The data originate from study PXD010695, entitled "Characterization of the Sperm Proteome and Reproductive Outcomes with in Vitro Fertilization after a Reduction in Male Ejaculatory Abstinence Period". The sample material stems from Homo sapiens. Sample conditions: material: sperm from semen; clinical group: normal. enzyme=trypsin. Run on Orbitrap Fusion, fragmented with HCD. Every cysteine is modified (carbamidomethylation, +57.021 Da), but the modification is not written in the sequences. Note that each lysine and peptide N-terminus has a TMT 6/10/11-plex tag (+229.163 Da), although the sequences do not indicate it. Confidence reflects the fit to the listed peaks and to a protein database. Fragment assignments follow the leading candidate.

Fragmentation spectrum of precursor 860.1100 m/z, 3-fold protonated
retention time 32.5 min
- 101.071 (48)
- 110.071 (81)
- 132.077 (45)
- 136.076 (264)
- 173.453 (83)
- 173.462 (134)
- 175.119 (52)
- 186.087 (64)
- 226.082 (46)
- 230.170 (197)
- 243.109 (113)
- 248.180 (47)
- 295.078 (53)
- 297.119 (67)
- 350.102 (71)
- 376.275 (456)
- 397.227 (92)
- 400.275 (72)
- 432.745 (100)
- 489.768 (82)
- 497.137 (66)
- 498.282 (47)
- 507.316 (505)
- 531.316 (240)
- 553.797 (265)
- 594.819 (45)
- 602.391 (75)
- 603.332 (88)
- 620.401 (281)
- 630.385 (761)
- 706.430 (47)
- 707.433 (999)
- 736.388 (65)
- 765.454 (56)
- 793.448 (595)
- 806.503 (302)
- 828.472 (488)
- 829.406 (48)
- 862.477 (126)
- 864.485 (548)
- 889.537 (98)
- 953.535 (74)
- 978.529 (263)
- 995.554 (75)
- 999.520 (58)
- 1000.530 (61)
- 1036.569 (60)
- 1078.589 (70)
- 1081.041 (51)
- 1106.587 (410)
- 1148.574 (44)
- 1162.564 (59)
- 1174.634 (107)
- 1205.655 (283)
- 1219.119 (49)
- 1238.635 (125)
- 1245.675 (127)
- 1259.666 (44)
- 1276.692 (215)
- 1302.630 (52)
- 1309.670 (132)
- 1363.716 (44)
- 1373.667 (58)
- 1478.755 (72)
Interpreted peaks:
101.071,Imm-Q
136.076,Imm-Y
186.087,internal AN
230.170,intact tag
243.109,internal NQ
295.078,internal M(ox)M(ox)
350.102,internal SDM(ox)
376.275,y1
400.275,b2
497.137,internal SDM(ox)M(ox)
507.316,y2
531.316,b3
602.391,y3-H2O
620.401,y3
630.385,b4
707.433,y4
765.454,a5
793.448,b5
806.503,y5
864.485,b6
889.537,y6-CH4SO
953.535,y6
978.529,b7
1036.569,y7-CH4SO
1078.589,a8
1106.587,b8
1205.655,b9
1238.635,y9-CH4SO
1259.666,b10-NH3
1276.692,b10
1302.630,y9
1309.670,y10-CH4SO
1363.716,b11
1373.667,y10
1478.755,b12
Peptide call: GLMVYANQVASDM(ox)M(ox)VSLMK (confidence 0.99)
PTMs: oxidation on M13 and oxidation on M14; Chemical formula: C105[13C]8H190N24[15N]2O33S4; Calculated mass: 2577.3081 Da; Precursor error: +0.0 ppm; Matched intensity: 74%; Backbone bonds with an ion: 17 of 18; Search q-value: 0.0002; Species: Homo sapiens